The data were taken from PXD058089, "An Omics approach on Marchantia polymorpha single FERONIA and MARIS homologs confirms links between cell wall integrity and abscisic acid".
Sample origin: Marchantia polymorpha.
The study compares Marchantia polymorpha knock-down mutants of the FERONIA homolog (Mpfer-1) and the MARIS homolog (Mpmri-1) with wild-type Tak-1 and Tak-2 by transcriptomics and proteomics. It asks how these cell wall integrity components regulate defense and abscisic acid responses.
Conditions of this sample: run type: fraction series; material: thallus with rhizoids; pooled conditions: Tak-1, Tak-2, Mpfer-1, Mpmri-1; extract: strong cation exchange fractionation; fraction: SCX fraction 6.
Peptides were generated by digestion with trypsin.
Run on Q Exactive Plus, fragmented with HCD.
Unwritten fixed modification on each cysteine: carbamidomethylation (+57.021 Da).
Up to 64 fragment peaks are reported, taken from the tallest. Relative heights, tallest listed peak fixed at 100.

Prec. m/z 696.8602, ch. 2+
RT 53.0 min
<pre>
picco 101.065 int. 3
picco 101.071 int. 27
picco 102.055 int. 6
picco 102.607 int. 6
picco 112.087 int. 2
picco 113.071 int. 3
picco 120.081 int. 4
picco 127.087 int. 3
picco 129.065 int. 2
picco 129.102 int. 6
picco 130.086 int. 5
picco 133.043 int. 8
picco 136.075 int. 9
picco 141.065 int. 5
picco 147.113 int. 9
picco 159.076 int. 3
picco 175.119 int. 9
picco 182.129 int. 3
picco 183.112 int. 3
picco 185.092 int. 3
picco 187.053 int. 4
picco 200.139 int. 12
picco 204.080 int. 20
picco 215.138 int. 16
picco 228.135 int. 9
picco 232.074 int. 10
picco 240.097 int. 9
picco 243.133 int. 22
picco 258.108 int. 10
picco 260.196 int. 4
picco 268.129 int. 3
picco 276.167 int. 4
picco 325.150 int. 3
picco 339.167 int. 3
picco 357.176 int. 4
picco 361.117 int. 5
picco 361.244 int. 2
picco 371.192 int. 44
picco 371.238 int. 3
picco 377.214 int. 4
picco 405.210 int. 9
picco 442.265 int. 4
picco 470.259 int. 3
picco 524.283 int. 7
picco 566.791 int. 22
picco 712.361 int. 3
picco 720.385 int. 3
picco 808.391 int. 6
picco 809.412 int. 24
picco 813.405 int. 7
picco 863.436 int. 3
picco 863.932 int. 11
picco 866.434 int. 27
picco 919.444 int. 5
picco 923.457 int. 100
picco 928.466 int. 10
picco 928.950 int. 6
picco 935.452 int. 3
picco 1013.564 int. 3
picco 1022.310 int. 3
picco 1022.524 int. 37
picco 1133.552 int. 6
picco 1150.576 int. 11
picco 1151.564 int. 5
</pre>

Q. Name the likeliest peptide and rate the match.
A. IEQVGGPSTFTTR
Certainty: 99%

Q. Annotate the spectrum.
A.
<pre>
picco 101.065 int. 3 none
picco 101.071 int. 27 imm. Q
picco 102.055 int. 6 imm. E
picco 102.607 int. 6 none
picco 112.087 int. 2 imm. R-NH3
picco 113.071 int. 3 none
picco 120.081 int. 4 imm. F
picco 127.087 int. 3 none
picco 129.065 int. 2 none
picco 129.102 int. 6 none
picco 130.086 int. 5 none
picco 133.043 int. 8 none
picco 136.075 int. 9 none
picco 141.065 int. 5 none
picco 147.113 int. 9 none
picco 159.076 int. 3 none
picco 175.119 int. 9 y1
picco 182.129 int. 3 none
picco 183.112 int. 3 none
picco 185.092 int. 3 int. PS
picco 187.053 int. 4 none
picco 200.139 int. 12 int. QV-CO
picco 204.080 int. 20 none
picco 215.138 int. 16 a2
picco 228.135 int. 9 int. QV
picco 232.074 int. 10 none
picco 240.097 int. 9 int. EQ-H2O
picco 243.133 int. 22 b2
picco 258.108 int. 10 int. EQ
picco 260.196 int. 4 none
picco 268.129 int. 3 none
picco 276.167 int. 4 y2
picco 325.150 int. 3 none
picco 339.167 int. 3 int. EQV-H2O
picco 357.176 int. 4 int. EQV
picco 361.117 int. 5 none
picco 361.244 int. 2 none
picco 371.192 int. 44 b3
picco 371.238 int. 3 none
picco 377.214 int. 4 y3
picco 405.210 int. 9 y7^2
picco 442.265 int. 4 a4
picco 470.259 int. 3 b4
picco 524.283 int. 7 y4
picco 566.791 int. 22 y11-H2O^2
picco 712.361 int. 3 y6
picco 720.385 int. 3 none
picco 808.391 int. 6 none
picco 809.412 int. 24 y7
picco 813.405 int. 7 none
picco 863.436 int. 3 none
picco 863.932 int. 11 none
picco 866.434 int. 27 y8
picco 919.444 int. 5 none
picco 923.457 int. 100 y9
picco 928.466 int. 10 none
picco 928.950 int. 6 none
picco 935.452 int. 3 none
picco 1013.564 int. 3 none
picco 1022.310 int. 3 none
picco 1022.524 int. 37 y10
picco 1133.552 int. 6 y11-NH3
picco 1150.576 int. 11 y11
picco 1151.564 int. 5 none
</pre>

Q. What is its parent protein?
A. Coenzyme Q-binding protein COQ10 START domain-containing protein (AXG93_3415s1250, A0A176WGY9), residues 264 to 276.

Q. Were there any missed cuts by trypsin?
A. None.

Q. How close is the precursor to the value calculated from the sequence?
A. The theoretical value, m/z 696.8595, yields a relative error of +1.0 ppm.